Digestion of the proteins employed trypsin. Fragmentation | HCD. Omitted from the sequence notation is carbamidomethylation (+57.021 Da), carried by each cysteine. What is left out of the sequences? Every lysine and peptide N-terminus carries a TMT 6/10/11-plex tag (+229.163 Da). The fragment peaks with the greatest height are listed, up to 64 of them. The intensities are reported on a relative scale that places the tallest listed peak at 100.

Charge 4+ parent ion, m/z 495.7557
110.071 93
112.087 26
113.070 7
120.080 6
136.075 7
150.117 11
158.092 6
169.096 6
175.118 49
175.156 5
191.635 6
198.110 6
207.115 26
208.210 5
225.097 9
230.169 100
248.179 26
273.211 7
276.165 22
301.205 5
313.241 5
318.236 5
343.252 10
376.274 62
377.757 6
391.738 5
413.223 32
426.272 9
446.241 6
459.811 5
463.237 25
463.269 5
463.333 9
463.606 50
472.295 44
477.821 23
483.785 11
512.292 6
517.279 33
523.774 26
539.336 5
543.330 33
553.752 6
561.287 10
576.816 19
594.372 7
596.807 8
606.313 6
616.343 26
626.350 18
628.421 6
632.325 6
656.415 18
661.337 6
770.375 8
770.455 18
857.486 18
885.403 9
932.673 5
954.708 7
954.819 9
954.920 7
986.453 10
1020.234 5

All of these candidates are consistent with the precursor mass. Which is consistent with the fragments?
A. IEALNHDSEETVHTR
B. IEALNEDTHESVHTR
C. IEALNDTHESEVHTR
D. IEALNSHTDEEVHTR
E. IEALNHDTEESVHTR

Best fit: D

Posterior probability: 99%
Annotated peaks: 230.169 [intact tag], 110.071 [imm(H)], 175.118 [y1], 472.295 [b2], 543.330 [b3], 413.223 [y3], 112.087 [imm(R-NH3)], 207.115 [y3^2+], 276.165 [y2], 656.415 [b4], 857.486 [b6], 770.455 [b5], 343.252 [b1], 986.453 [y8], 885.403 [y7], 770.375 [y6], 596.807 [b9-H2O^2+], 628.421 [a4], 158.092 [y1-NH3], 512.292 [y4], 198.110 [y3-H2O^2+]